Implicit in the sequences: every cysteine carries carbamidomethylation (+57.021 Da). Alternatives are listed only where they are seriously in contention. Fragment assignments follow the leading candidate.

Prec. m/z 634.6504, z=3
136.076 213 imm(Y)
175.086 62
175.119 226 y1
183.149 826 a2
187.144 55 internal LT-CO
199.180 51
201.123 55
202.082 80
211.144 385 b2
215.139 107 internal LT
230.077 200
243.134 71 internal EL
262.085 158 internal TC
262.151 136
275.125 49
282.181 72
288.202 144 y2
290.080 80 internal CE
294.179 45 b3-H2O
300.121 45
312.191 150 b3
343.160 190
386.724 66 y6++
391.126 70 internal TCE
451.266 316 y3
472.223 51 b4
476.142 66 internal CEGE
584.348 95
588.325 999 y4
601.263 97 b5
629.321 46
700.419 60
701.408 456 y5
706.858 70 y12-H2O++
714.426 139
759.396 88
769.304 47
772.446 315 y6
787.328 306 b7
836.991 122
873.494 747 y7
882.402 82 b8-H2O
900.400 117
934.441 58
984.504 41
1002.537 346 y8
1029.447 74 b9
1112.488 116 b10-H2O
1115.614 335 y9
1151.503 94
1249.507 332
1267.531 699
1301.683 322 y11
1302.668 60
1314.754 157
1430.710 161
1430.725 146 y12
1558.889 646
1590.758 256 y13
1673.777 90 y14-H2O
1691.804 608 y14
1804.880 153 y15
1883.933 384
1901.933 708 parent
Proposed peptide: PLTCEGELETAIHYLR
ID confidence: 99%
Close rivals: none
Mods: only the fixed ones | Molecular formula: C83H132N22O27S | Precursor mass error: -3.1 ppm | Bond coverage: 14 of 15 | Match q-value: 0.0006 | Order taken from the database: G6-E7

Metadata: The sample was prepared from Arabidopsis thaliana. Experimental condition: strain: Col-0; material: root; treatment: biotin 150 µM, 1 h; extract: streptavidin pull-down of biotinylated proteins. The protease used was trypsin. These spectra were measured on Q Exactive HF. Fragment peaks have been charge-reduced to 1+ wherever their charge could be determined.